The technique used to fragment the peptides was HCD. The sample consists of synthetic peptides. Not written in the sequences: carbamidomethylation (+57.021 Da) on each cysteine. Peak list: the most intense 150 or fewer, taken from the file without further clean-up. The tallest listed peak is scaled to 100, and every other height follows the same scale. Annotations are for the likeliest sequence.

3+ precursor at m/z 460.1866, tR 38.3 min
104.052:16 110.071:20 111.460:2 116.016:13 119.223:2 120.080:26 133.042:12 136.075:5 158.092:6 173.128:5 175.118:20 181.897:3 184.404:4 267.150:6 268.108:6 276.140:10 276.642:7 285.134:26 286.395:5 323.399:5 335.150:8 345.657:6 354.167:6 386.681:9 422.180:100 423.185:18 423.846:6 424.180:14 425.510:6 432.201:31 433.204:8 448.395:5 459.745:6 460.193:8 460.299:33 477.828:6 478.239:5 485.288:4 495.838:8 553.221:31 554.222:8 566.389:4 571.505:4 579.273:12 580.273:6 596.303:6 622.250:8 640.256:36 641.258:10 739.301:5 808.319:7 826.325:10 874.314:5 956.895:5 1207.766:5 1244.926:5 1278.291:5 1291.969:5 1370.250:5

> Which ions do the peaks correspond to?
175.12 -> y_1 +R, 335.15 -> y_2 +C, 422.18 -> y_3 +S, 553.22 -> y_4 +M, 640.26 -> y_5 +S, 285.13 -> b_2 +FH, 432.20 -> b_3 +F, 579.27 -> b_4 +F, 739.30 -> b_5 +C, 826.33 -> b_6 +S, 158.09 -> y_1-NH3, 268.11 -> y_4-H2O²⁺, 622.25 -> y_5-H2O, 808.32 -> b_6-H2O, 104.05 -> immonium M, 110.07 -> immonium H, 120.08 -> immonium F, 133.04 -> immonium C(cam), 423.19 -> y_3+i, 433.20 -> b_3+i, 554.22 -> y_4+i, 580.27 -> b_4+i, 641.26 -> y_5+i

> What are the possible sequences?
FHFFCSMSCR (99%)

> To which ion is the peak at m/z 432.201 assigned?
The ion observed at m/z 432.201 is b_3. It represents the first 3 residues (FHF), charge 1+.